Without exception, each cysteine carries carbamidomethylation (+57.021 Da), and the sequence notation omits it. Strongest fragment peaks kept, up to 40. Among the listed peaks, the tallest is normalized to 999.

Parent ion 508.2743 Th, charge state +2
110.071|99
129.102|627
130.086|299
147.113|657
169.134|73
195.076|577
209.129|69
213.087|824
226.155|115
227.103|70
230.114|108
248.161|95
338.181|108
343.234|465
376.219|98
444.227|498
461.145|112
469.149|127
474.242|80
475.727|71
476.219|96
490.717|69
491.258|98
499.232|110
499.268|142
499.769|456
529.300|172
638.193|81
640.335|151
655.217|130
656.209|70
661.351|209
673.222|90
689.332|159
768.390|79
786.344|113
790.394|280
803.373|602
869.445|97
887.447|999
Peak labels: 147.113 -> y1; 248.161 -> y2; 376.219 -> y3; 661.351 -> y6; 790.394 -> y7; 887.447 -> y8; 444.227 -> y8++; 226.155 -> b2; 640.335 -> b6; 768.390 -> b7; 869.445 -> b8; 129.102 -> y1-H2O; 130.086 -> y1-NH3; 209.129 -> b2-NH3; 499.268 -> precursor-H2O++; 227.103 -> internal-PE; 230.114 -> internal-QT
Peptide: KPEAVDQTK
Est. probability: 99%
Calculated monoisotopic mass: 1014.5346 Da | Bond coverage: 6 of 8

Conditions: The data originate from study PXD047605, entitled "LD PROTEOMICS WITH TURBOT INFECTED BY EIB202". Sample species: Scophthalmus maximus. Conditions of this sample: material: liver lipid droplets; time: 48 hours post-injection; treatment: PBS injection (control). Protease used: trypsin. Data were collected with HCD fragmentation on Q Exactive HF.